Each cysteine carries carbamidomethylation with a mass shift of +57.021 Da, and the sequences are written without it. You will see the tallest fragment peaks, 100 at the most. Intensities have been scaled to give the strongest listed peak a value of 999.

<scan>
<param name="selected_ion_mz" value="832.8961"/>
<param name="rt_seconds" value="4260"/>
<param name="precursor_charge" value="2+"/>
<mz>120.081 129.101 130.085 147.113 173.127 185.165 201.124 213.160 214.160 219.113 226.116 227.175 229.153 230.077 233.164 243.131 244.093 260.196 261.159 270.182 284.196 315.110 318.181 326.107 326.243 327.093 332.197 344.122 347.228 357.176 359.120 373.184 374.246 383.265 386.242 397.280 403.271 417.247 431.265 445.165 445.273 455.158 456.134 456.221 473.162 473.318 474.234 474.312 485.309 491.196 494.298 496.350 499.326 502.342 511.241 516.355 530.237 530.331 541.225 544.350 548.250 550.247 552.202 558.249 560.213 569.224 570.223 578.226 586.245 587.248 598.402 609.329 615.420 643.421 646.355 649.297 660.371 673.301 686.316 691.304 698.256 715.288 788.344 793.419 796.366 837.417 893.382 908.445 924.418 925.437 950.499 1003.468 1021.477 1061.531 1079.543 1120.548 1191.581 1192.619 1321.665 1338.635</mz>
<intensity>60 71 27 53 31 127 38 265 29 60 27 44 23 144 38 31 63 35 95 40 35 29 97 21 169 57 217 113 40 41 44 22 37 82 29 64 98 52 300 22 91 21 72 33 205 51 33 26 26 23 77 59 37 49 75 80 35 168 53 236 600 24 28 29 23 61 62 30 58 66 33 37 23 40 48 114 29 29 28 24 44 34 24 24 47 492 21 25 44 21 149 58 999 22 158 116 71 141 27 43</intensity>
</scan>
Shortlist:
#1 NDNELEIPMDFSIK | 0.99
Chemical formula: C72H113N17O26S
Mass error: +0.8 ppm
Species: Psylliodes chrysocephalus
Order not shown by the fragments: N1-D2
Peak assignments: 147.113: y1, 260.196: y2, 347.228: y3, 494.298: y4, 609.329: y5, 837.417: y7, 950.499: y8, 1079.543: y9, 1192.619: y10, 1321.665: y11, 230.077: b2, 344.122: b3, 473.162: b4, 586.245: b5, 715.288: b6, 925.437: b8, 129.101: y1-18, 130.085: y1-17, 1061.531: y9-18, 326.107: b3-18, 327.093: b3-17, 455.158: b4-18, 456.134: b4-17, 569.224: b5-17, 698.256: b6-17, 445.165: a4, 558.249: a5, 357.176: internal NEL, 359.120: internal DNE, 491.196: internal PMDF, 578.226: internal PMDFS, 120.081: imm. F
Another precursor seems to contribute: VILFAVPGAFTPGCSK (2+, m/z 832.45): 213.160: b2, 326.243: b3, 544.350: b5, 548.250: y5, 643.421: b6, 649.297: y6, 796.366: y7, 924.418: y9, 1021.477: y10, 1120.548: y11, 1191.581: y12

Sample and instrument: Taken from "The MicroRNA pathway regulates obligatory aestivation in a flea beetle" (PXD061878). Source organism: Psylliodes chrysocephalus. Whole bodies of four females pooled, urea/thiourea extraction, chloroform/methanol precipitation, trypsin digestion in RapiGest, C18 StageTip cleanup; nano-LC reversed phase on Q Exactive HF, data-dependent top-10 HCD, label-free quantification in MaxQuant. Digested with trypsin. Fragmentation | HCD.